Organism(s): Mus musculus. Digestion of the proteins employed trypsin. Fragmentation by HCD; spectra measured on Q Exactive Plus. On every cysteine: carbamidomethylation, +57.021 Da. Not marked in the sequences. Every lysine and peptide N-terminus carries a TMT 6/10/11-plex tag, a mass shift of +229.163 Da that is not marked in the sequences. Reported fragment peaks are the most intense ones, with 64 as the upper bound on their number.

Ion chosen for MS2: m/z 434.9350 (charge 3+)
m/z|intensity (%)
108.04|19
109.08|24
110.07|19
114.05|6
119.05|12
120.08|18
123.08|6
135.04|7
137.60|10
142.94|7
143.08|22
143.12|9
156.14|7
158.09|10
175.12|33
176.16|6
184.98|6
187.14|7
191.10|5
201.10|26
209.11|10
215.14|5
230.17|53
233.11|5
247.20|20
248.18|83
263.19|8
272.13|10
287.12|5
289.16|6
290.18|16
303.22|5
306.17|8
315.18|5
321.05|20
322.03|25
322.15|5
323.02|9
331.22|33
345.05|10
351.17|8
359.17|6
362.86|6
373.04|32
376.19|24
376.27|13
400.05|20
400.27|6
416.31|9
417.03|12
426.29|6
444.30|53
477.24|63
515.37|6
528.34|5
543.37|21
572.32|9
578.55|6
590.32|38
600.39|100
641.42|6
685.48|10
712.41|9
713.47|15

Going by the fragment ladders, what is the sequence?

Precursor record: m/z 434.9350 | charge 3+ | neutral mass 1301.783 Da.

From a start of water plus a proton (19.018), the y ions read from the C-terminal end:
y1 175.12: +156.10 = R
y2 289.16: +114.04 = N
y3 376.19: +87.03 = S
y4 477.24: +101.05 = T
y5 590.32: +113.08 = L/I
Intact peptide (MH+) less the final y ion: 712.47 = a gap of unknown composition

The b ions, taken from the N-terminus, build up from a proton (1.007):
b1 331.22: +330.21 = T with the terminal +229.16
b2 444.30: +113.08 = L/I
b3 543.37: +99.07 = V
b4 600.39: +57.02 = G
b5 713.47: +113.08 = L/I

So the match is TLVGILTSNR, and its mass works out to 1301.787 Da. The mass differences alone cannot distinguish L from I.

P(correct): 0.99
Identified fragments:
m/z 175.12: y1+
m/z 289.16: y2+
m/z 376.19: y3+
m/z 477.24: y4+
m/z 590.32: y5+
m/z 331.22: b1+
m/z 444.30: b2+
m/z 543.37: b3+
m/z 600.39: b4+
m/z 713.47: b5+
m/z 158.09: y1-NH3+
m/z 272.13: y2-NH3+
m/z 359.17: y3-NH3+
m/z 572.32: y5-H2O+
m/z 426.29: b2-H2O+
m/z 303.22: a1+
m/z 416.31: a2+
m/z 515.37: a3+
m/z 685.48: a5+
m/z 187.14: internal LT-CO
m/z 215.14: internal LT
m/z 230.17: tag ion